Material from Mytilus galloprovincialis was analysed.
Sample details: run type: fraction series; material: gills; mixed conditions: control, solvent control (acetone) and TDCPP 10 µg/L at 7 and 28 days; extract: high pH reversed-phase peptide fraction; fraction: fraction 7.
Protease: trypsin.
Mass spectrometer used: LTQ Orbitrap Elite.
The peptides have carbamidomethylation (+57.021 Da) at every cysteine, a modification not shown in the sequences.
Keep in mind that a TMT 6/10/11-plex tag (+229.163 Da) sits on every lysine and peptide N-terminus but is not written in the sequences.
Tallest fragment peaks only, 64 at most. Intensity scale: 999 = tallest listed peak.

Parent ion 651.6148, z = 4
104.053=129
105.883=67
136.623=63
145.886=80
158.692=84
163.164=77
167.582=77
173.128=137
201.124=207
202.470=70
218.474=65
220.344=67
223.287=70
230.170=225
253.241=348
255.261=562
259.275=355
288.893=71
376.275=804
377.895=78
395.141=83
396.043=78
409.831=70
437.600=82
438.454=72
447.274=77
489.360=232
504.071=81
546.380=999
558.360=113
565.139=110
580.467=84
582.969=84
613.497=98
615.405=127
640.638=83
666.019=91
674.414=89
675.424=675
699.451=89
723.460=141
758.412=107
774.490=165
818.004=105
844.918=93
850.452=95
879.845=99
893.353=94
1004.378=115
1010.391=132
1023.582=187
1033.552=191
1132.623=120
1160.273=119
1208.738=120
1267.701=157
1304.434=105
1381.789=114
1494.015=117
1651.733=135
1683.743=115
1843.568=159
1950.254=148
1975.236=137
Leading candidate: SKDFSPFMSSGVTVEGIK 90%
Theoretical neutral mass: 2602.4285 Da; Explained intensity: 35%; Bonds covered: 7 of 17; Protein: Profilin (MGAL_10B041021, A0A8B6FT25); Taxon: Mytilus galloprovincialis; Neutral mass: 2602.430 Da; Order not fixed by the main ion series: S1-S5, P6-F7, M8-T13
Peaks accounted for:
- 104.053: M immonium
- 230.170: intact tag
- 376.275: y1
- 489.360: y2
- 546.380: y3
- 675.424: y4
- 774.490: y5
- 1023.582: b5
- 1267.701: b7